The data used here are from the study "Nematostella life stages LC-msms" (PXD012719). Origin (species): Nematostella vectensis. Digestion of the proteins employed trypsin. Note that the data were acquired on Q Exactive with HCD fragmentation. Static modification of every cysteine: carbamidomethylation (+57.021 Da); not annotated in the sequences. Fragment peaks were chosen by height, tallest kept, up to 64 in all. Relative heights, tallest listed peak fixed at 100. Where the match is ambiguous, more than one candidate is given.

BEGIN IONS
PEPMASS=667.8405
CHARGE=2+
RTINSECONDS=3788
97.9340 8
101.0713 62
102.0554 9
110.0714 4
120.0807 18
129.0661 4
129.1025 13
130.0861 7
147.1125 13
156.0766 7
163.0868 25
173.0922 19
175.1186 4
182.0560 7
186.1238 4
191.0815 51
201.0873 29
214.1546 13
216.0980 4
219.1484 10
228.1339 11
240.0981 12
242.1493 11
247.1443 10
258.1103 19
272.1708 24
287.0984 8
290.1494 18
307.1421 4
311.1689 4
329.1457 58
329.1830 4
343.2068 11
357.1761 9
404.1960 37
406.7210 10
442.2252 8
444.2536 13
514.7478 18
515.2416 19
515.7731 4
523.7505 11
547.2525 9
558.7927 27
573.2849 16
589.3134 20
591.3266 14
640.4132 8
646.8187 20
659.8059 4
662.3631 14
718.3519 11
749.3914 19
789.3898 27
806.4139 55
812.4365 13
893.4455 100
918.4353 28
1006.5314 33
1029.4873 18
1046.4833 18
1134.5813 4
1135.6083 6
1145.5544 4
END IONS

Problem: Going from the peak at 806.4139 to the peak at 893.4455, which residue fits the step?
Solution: For a gap of 87.0316, the match is serine (S), with residue mass 87.0320.

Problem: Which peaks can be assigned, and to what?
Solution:
- y1, 175.1186
- y2, 272.1708
- y3, 343.2068
- y4, 444.2536
- y5, 591.3266
- y6, 662.3631
- y7, 749.3914
- y8, 806.4139
- y9, 893.4455
- y10, 1006.5314
- y11, 1134.5813
- b2, 201.0873
- b3, 329.1457
- b4, 442.2252
- y8-NH3, 789.3898
- y11-H2O²⁺, 558.7927
- b11-NH3, 1046.4833
- a2, 173.0922
- internal QL-CO, 214.1546
- internal GSA, 216.0980
- internal EQ-H2O, 240.0981
- internal QL, 242.1493
- internal EQ, 258.1103
- internal QLS-H2O, 311.1689
- internal QLS, 329.1830
- immonium Q, 101.0713
- immonium E, 102.0554
- immonium F, 120.0807

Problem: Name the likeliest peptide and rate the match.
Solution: AEQLSGSAFTAPR (prob. 0.99)

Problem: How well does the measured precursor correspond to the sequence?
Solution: Error +2.9 ppm vs. calculated m/z 667.8386.